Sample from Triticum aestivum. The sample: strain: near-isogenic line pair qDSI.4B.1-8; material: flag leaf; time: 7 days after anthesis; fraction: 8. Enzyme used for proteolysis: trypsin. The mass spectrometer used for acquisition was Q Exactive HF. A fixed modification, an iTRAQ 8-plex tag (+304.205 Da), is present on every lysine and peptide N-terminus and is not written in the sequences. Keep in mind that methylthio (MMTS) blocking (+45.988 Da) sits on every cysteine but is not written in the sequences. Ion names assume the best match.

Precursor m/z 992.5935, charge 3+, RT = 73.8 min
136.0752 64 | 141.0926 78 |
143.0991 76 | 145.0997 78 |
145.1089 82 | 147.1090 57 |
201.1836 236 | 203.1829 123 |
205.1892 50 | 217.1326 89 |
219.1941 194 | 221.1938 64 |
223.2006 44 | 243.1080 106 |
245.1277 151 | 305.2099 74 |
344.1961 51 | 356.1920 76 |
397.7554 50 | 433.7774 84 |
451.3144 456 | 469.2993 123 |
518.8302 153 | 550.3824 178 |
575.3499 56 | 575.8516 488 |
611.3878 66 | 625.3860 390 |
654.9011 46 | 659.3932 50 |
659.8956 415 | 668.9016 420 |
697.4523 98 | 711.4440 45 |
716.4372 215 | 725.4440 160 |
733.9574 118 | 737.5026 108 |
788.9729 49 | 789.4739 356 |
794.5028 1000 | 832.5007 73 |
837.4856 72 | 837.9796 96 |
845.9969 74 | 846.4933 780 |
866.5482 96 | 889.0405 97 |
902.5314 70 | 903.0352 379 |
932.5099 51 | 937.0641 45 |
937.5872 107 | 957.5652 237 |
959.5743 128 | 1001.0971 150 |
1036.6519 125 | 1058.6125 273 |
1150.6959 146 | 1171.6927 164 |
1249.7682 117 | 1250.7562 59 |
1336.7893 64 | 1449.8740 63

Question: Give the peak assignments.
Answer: 136.0752 [imm. Y]; 217.1326 [internal PF-CO]; 243.1080 [internal QN]; 245.1277 [internal PF]; 305.2099 [cleaved tag]; 344.1961 [internal PFV]; 356.1920 [internal LQN]; 397.7554 [y4²⁺]; 433.7774 [b2²⁺]; 451.3144 [y1]; 469.2993 [b3²⁺]; 518.8302 [b4²⁺]; 550.3824 [y2]; 575.8516 [b5²⁺]; 625.3860 [b6²⁺]; 659.8956 [b7-H2O²⁺]; 668.9016 [b7²⁺]; 697.4523 [y3]; 716.4372 [b8-H2O²⁺]; 725.4440 [b8²⁺]; 737.5026 [b1]; 789.4739 [b9²⁺]; 794.5028 [y4]; 837.4856 [b10-H2O²⁺]; 837.9796 [b10-NH3²⁺]; 846.4933 [b10²⁺]; 866.5482 [b2]; 903.0352 [b11²⁺]; 937.5872 [b3]; 957.5652 [y5]; 959.5743 [b12²⁺]; 1001.0971 [b13-H2O²⁺]; 1036.6519 [b4]; 1058.6125 [y6]; 1150.6959 [b5]; 1171.6927 [y7]; 1249.7682 [b6]; 1336.7893 [b7]; 1449.8740 [b8]

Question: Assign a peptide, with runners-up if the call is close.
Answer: KEAVNVSLQNLLTYPFVK 0.99

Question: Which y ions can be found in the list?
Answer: y1, y2, y3, y4, y5, y6 and y7.